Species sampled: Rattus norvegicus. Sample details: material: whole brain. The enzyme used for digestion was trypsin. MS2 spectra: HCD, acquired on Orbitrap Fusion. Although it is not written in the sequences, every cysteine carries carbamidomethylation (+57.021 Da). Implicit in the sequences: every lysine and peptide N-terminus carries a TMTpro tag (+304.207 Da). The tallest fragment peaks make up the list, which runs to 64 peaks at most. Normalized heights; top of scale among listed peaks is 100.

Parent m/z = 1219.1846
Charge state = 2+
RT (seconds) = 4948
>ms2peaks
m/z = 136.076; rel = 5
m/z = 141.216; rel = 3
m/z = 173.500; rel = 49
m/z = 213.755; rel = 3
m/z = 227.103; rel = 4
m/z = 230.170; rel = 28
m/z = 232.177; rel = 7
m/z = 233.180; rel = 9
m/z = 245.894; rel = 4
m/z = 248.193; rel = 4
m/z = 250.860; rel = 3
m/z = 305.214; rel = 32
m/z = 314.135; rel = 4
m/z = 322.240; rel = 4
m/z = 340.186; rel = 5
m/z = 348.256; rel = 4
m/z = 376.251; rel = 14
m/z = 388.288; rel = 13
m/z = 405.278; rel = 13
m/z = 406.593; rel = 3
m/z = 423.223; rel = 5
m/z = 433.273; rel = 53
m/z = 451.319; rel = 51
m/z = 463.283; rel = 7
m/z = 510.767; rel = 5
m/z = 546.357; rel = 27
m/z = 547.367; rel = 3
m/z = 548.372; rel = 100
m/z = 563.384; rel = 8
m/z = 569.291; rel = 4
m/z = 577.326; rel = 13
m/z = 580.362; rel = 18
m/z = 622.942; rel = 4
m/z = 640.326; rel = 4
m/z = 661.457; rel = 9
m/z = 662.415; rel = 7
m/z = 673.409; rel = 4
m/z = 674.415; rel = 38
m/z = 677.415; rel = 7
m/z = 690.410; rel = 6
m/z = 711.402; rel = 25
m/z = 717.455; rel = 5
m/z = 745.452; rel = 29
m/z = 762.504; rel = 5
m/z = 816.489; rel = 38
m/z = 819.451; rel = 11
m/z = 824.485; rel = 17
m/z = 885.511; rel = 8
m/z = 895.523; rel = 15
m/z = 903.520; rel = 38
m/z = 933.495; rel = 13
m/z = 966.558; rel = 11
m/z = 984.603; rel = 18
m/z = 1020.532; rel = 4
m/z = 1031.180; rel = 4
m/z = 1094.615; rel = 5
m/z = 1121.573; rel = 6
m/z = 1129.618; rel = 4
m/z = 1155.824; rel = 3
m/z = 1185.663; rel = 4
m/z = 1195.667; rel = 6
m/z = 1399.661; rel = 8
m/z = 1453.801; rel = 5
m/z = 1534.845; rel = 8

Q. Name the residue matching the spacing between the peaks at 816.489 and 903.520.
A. The step is 87.031; serine (S) has residue mass 87.032 and matches it.

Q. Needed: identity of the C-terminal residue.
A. Lysine, symbol K.

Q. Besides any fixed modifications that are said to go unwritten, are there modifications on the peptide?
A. Modifications to report: none.

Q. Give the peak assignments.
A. 433.27 [b1], 451.32 [y1], 816.49 [b5], 674.42 [b3], 903.52 [b6], 305.21 [whole tag], 745.45 [b4], 546.36 [b2], 711.40 [y3], 580.36 [y2], 824.49 [y4], 895.52 [y5], 405.28 [a1], 966.56 [y6], 885.51 [b6-H2O], 1534.85 [y11], 1195.67 [y8], 717.46 [a4], 340.19 [int(PEL)], 1094.62 [y7], 1453.80 [b11-H2O], 314.14 [int(SPE)], 569.29 [int(PELTQ)], 640.33 [int(PELTQA)], 227.10 [int(PE)], 1129.62 [b8]

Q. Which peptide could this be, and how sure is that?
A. QLQAASPELTQAALMEK - confident
Probable co-eluting peptide: ASNLENSTYDLYTIPK [z=2] - 463.28 [b2], 548.37 [y2], 577.33 [b3], 661.46 [y3], 690.41 [b4], 762.50 [y4], 819.45 [b5], 933.50 [b6], 1020.53 [b7], 1121.57 [b8], 1399.66 [b10]